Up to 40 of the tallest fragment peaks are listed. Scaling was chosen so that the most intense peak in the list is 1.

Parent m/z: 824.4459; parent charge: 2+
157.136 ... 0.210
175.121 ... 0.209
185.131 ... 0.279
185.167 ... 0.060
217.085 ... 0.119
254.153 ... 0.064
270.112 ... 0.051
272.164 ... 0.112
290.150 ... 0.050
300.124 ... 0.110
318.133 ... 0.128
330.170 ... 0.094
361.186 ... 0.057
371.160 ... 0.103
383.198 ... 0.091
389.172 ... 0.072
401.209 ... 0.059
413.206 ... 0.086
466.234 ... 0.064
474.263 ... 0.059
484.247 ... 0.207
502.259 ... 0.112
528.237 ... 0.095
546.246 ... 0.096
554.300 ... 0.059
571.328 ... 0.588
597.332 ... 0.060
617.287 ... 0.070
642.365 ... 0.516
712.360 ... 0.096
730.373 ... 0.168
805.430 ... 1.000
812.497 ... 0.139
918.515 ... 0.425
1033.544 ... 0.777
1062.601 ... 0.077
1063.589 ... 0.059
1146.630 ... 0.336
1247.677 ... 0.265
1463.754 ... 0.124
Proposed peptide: IASETLDIYAPLADR [confident, 99%]
Calculated mass: 1646.8516 Da; Explained intensity: 88%; Bond coverage: 12 of 14; Order taken from the database: I1-A2, P11-L12
Annotated peaks:
157.136: a2
175.121: y1
185.131: b2
217.085: int SE
254.153: b3-18
272.164: b3
290.150: y2
300.124: int SET-18
318.133: int SET
330.170: int TLD
361.186: y3
383.198: b4-18
389.172: int ASET
401.209: b4
474.263: a5
484.247: b5-18
502.259: b5
554.300: y5-17
571.328: y5
597.332: b6-18
642.365: y6
712.360: b7-18
730.373: b7
805.430: y7
918.515: y8
1033.544: y9
1146.630: y10
1247.677: y11
1463.754: y13

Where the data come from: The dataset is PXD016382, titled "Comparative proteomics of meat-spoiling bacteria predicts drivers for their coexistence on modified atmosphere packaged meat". Sample conditions: material: bacterial cells; medium: meat simulation medium; time: exponential growth phase. Enzymatic digestion was performed using trypsin. Peptides were fragmented with HCD and the spectra were recorded on Q Exactive HF-X.